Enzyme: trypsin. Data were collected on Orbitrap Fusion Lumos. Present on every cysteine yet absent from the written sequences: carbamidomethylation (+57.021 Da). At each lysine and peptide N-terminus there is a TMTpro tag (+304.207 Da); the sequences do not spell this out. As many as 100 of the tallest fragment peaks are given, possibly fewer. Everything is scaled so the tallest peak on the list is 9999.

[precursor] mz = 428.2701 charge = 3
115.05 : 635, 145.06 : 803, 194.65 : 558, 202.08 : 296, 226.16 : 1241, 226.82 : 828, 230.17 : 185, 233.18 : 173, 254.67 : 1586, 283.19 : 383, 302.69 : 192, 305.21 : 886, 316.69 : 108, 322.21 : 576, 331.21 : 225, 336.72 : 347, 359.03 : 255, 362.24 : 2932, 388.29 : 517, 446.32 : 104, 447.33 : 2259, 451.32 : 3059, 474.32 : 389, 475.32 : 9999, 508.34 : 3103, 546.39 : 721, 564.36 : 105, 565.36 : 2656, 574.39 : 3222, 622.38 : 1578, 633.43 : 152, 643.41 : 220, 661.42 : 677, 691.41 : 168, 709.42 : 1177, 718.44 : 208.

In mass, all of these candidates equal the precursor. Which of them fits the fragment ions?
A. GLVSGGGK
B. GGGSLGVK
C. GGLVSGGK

Result: A, GLVSGGGK. Series b and y, matched ions: 13 for A, 3 for B and 8 for C.

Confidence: confident
Interpreted peaks: 451.32 y1; 226.16 y1++; 508.34 y2; 254.67 y2++; 565.36 y3; 283.19 y3++; 622.38 y4; 709.42 y5; 362.24 b1; 475.32 b2; 574.39 b3; 661.42 b4; 718.44 b5; 691.41 y5-H2O; 643.41 b4-H2O; 447.33 a2; 546.39 a3; 633.43 a4; 115.05 int GG; 145.06 int SG; 202.08 int SGG; 305.21 whole tag